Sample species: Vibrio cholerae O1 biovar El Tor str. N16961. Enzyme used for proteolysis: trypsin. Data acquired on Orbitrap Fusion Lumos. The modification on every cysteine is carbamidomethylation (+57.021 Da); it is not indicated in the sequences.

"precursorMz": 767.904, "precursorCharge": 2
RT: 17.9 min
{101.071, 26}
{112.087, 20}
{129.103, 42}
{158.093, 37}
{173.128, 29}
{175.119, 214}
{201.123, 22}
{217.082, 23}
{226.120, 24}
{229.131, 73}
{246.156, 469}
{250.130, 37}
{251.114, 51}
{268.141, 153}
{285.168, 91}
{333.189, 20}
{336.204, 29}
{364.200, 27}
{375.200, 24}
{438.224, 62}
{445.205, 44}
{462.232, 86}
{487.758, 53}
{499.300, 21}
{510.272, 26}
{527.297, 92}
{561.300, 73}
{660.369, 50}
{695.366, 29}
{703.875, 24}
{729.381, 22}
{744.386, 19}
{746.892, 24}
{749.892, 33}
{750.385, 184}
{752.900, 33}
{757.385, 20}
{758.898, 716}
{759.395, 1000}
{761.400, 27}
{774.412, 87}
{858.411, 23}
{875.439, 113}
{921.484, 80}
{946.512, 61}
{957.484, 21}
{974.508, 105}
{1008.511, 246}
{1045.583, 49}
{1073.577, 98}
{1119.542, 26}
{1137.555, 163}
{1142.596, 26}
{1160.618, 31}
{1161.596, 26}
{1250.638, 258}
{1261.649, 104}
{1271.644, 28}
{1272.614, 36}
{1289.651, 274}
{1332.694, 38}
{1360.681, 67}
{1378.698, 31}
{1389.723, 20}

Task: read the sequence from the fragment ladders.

Since the precursor at m/z 767.904 has charge 2+, its neutral mass is 1533.793 Da.

y ions: C-terminus first, starting mass water plus a proton (19.018):
y1 175.119: +156.101 = R
y2 246.156: +71.037 = A
y3 375.200: +129.044 = E
y4 462.232: +87.032 = S
y5 561.300: +99.068 = V
y6 660.369: +99.069 = V
y7 774.412: +114.043 = N
y8 921.484: +147.072 = F
y9 1008.511: +87.027 = S
y10 1137.555: +129.044 = E
y11 1250.638: +113.083 = L/I
From the last y ion to the intact peptide (MH+): 284.16 = a mass that would fit Q + R

b series, N-terminal end first, starting from the mass of a proton (1.007):
b2 285.168: +284.161 = a mass that would fit Q + R
b4 527.297: +242.129 = a mass that would fit E + L/I, or K + N
b6 761.400: +234.103 = a mass that would fit A + Y, or F + S, or H + P
b7 875.439: +114.039 = N
b8 974.508: +99.069 = V
b9 1073.577: +99.069 = V
b10 1160.618: +87.041 = S
b11 1289.651: +129.033 = E
b12 1360.681: +71.030 = A
Between the last b ion and the whole peptide (MH+ - H2O): 156.11 = R

What the steps support is [284.161 Da]LESFNVVSEAR; they leave the rest open. Mass does not tell L from I, so L stands for either.

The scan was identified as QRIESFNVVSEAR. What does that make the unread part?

QR weighs 284.160, for the gap of 284.161.
The peptide's calculated mass is 1533.790 Da.

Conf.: confident
Fragment annotation:
ion	m/z
y1	175.119
y2	246.156
y3	375.200
y4	462.232
y5	561.300
y6	660.369
y7	774.412
y8	921.484
y9	1008.511
y10	1137.555
y11	1250.638
y12^2	703.875
b2	285.168
b4	527.297
b6	761.400
b7	875.439
b7^2	438.224
b8	974.508
b8^2	487.758
b9	1073.577
b10	1160.618
b11	1289.651
b12	1360.681
y1-NH3	158.093
y2-NH3	229.131
y4-NH3	445.205
y7-NH3	757.385
y10-H2O	1119.542
y12-NH3	1389.723
y12-NH3^2	695.366
b2-NH3	268.141
b4-NH3	510.272
b7-NH3	858.411
b8-NH3	957.484
b10-H2O	1142.596
b11-H2O	1271.644
b11-NH3	1272.614
a1	101.071
a4	499.300
a8	946.512
a9	1045.583
a11	1261.649
a12	1332.694
precursor-H2O^2	758.898
precursor-NH3^2	759.395
int. ES	217.082
immonium R-NH3	112.087